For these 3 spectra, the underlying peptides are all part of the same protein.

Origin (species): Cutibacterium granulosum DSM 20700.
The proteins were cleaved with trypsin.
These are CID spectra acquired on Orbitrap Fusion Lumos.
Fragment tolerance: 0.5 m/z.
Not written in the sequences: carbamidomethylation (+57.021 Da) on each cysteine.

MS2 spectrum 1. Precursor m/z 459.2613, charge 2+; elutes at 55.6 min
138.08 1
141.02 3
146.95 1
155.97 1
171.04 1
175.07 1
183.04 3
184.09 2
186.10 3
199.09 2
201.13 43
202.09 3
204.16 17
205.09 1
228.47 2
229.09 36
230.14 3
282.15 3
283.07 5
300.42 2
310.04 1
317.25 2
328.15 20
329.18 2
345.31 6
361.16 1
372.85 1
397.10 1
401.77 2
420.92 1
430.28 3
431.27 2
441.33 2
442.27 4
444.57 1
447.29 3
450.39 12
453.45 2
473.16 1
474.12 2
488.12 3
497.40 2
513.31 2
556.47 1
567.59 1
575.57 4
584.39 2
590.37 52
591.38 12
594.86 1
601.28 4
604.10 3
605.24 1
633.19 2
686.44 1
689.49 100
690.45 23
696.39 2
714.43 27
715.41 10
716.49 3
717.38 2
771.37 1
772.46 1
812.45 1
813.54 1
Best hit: DLVCLLGK
Estimated confidence: 0.99
Matched peaks: y_2-H2O at 186.10, a_2 at 201.13, y_2 at 204.16, b_2 at 229.09, b_3 at 328.15, y_6 2+ at 345.31, y_4 at 430.28, prec-H2O 2+ at 450.39, b_4 at 488.12, y_5 at 590.37, y_5 isotope at 591.38, b_5 at 601.28, y_6 at 689.49, y_6 isotope at 690.45, b_6 at 714.43, b_6 isotope at 715.41

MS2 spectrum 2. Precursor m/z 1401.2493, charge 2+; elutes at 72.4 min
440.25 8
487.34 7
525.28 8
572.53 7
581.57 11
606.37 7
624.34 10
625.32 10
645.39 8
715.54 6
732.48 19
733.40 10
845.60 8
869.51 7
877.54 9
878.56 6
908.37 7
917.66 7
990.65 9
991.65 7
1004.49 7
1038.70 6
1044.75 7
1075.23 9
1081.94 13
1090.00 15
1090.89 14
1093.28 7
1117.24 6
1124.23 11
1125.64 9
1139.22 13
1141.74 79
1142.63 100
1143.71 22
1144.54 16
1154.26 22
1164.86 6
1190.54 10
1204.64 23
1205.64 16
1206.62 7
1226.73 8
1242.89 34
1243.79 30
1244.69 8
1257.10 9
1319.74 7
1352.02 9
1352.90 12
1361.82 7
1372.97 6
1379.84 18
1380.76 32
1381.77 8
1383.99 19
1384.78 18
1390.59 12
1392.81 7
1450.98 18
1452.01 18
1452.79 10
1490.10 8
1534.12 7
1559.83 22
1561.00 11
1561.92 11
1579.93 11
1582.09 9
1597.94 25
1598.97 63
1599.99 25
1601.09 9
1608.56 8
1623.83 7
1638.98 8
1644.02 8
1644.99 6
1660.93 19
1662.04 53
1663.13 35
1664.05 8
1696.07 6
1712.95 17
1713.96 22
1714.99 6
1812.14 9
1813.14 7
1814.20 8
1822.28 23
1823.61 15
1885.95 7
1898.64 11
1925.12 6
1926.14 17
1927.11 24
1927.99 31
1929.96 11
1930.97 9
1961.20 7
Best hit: VPLGEGAPGVLVDFAHTPQAISSALAGAR
Estimated confidence: 0.99
Matched peaks: y_5 at 487.34, a_6 at 525.28, b_7-H2O at 606.37, b_7 at 624.34, y_7 at 645.39, y_8-NH3 at 715.54, y_8 at 732.48, y_8 isotope at 733.40, y_9 at 845.60, b_10 at 877.54, b_10 isotope at 878.56, b_11 at 990.65, y_11 at 1044.75, y_12 at 1141.74, b_13 at 1204.64, b_13 isotope at 1205.64, y_13 at 1242.89, y_13 isotope at 1243.79, y_28 2+ at 1352.02, y_14-H2O at 1361.82, y_14 at 1379.84, y_15 at 1450.98, y_15 isotope at 1452.01, b_16 at 1559.83, b_16 isotope at 1561.00, y_16-H2O at 1579.93, y_16 at 1597.94, b_17 at 1660.93, y_17-NH3 at 1696.07, y_17 at 1712.95, y_17 isotope at 1713.96, y_18 at 1812.14, y_18 isotope at 1813.14, b_19 at 1885.95, y_19 at 1925.12

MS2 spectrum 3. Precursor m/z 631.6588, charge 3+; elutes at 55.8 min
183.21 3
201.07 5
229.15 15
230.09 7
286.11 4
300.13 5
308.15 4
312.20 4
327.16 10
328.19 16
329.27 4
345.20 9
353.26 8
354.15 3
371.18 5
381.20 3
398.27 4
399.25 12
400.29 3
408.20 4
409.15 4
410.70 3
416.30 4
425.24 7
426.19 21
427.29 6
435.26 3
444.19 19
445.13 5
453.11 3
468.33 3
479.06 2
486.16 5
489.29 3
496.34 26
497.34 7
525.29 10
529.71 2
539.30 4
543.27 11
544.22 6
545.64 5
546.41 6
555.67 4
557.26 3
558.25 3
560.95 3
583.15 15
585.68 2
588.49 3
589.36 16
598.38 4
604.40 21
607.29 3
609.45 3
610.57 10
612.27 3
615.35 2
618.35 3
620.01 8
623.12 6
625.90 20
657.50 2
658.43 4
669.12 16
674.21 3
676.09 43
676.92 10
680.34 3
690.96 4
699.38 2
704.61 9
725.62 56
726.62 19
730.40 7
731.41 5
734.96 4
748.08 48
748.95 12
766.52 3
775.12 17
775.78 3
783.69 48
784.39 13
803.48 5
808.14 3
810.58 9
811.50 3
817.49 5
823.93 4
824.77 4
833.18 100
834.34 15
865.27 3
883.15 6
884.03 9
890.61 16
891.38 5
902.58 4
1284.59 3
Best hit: GATDVVMEVSSHALALHR
Estimated confidence: 0.99
Matched peaks: y_2 at 312.20, b_4-H2O at 327.16, b_4 at 345.20, y_3 at 425.24, b_5-H2O at 426.19, b_5-H2O isotope at 427.29, b_5 at 444.19, b_5 isotope at 445.13, y_4 at 496.34, y_4 isotope at 497.34, b_6-H2O at 525.29, b_6 at 543.27, y_16 3+ at 589.36, y_5 at 609.45, y_11 2+ at 610.57, prec-H2O 3+ at 625.90, b_7 at 674.21, y_12 2+ at 676.09, y_6 at 680.34, b_14 2+ at 699.38, y_13 2+ at 725.62, b_15 2+ at 734.96, y_14 2+ at 775.12, b_8 at 803.48, y_7 at 817.49, y_16 2+ at 883.15, b_13 at 1284.59

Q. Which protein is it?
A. UDP-N-acetylmuramoyl-L-alanyl-D-glutamate--2,6-diaminopimelate ligase (murE, U1EWU2).

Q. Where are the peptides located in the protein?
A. GATDVVMEVSSHALALHR (217-234), VPLGEGAPGVLVDFAHTPQAISSALAGAR (384-412), DLVCLLGK (505-512).

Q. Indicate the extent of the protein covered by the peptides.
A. 55 of 550 amino acid residues (10%).